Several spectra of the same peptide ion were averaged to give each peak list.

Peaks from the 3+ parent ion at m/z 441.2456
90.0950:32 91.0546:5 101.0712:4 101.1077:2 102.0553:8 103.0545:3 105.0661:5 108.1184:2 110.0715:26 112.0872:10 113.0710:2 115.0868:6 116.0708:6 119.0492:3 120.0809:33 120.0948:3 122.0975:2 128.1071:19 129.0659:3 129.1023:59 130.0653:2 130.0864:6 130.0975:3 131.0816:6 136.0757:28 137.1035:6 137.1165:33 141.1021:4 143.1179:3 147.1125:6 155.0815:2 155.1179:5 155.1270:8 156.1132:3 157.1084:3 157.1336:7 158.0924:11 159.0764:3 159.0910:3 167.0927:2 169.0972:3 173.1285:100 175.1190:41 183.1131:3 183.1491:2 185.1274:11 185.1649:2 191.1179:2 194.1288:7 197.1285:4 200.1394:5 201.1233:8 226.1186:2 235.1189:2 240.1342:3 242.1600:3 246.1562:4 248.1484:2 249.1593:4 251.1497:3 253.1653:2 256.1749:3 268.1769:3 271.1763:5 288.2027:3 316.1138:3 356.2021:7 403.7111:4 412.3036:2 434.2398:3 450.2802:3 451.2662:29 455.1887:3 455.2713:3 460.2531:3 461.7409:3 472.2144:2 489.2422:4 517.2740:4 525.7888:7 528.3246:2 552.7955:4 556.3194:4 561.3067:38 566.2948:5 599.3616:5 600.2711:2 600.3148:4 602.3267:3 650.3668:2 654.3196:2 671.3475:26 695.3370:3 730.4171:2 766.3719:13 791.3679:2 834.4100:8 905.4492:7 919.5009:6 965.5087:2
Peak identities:
101.1077	immonium K
102.0553	immonium E
112.0872	immonium R-NH3
136.0757	immonium Y
157.1084	y1-H2O
158.0924	y1-NH3
173.1285	a2
175.1190	y1
183.1131	b2-H2O
201.1233	b2
271.1763	y2-NH3
288.2027	y2
316.1138	internal AED
434.2398	y3-NH3
451.2662	y3
461.7409	y7²⁺
472.2144	internal RAED
517.2740	y8-NH3²⁺
525.7888	y8²⁺
552.7955	y9-NH3²⁺
561.3067	y9²⁺
566.2948	y4
695.3370	y5
766.3719	y6
905.4492	y7-NH3
Candidates, best first: {"SIAKRAEDYLR": "99%"}
Mods: none; Molecular formula: C57H96N18O18; Explained intensity: 42%; Protein's organism: Escherichia coli

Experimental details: Taxon: Escherichia coli. The peptide ions were fragmented by HCD.